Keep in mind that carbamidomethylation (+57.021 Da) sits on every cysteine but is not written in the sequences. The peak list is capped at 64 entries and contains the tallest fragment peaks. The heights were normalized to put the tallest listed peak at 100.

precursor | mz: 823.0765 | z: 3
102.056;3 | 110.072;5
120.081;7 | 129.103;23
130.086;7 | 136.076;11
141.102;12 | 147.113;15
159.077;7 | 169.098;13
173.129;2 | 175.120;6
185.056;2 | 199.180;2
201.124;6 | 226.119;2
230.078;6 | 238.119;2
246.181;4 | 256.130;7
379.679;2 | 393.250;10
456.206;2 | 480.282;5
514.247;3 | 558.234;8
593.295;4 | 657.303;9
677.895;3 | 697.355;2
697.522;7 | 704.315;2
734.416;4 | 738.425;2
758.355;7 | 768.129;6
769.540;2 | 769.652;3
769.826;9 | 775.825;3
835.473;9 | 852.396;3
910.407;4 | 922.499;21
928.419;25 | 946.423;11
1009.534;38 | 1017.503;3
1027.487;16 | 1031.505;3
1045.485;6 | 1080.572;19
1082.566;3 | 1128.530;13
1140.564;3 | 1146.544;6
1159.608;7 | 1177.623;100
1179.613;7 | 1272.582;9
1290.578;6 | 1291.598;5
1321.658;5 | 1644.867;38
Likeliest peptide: SM(ox)SVHVTSTVTGSPASSTNNLFVK
Estimated probability: 0.99
Modified residues: oxidation on M2; Calculated monoisotopic mass: 2466.2061 Da; Intensity explained: 74%; Backbone bonds with an ion: 15 of 23; Organism: Trypanosoma brucei
Fragment annotation: 110.072 -> H immonium, 120.081 -> F immonium, 129.103 -> y1-H2O, 130.086 -> y1-NH3, 141.102 -> int. PA-CO, 147.113 -> y1, 159.077 -> int. TG, 169.098 -> int. PA, 173.129 -> int. VT-CO, 201.124 -> int. VT, 238.119 -> int. SPA-H2O, 246.181 -> y2, 256.130 -> int. SPA, 379.679 -> b7 2+, 393.250 -> y3, 514.247 -> b10-H2O 2+, 558.234 -> b5, 657.303 -> b6, 734.416 -> y6, 758.355 -> b7, 835.473 -> y7, 922.499 -> y8, 928.419 -> b9-H2O, 946.423 -> b9, 1009.534 -> y9, 1017.503 -> a10, 1027.487 -> b10-H2O, 1045.485 -> b10, 1080.572 -> y10, 1128.530 -> b11-H2O, 1146.544 -> b11, 1159.608 -> y11-H2O, 1177.623 -> y11, 1272.582 -> b13-H2O, 1321.658 -> y13

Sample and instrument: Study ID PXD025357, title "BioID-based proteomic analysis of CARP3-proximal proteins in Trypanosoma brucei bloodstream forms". Sample origin: Trypanosoma brucei. Sample details: material: cells; time: bloodstream form. Enzyme: trypsin. Spectra were acquired on Q Exactive. Multiply charged fragments may be listed at their singly charged m/z, since the data were charge-deconvoluted.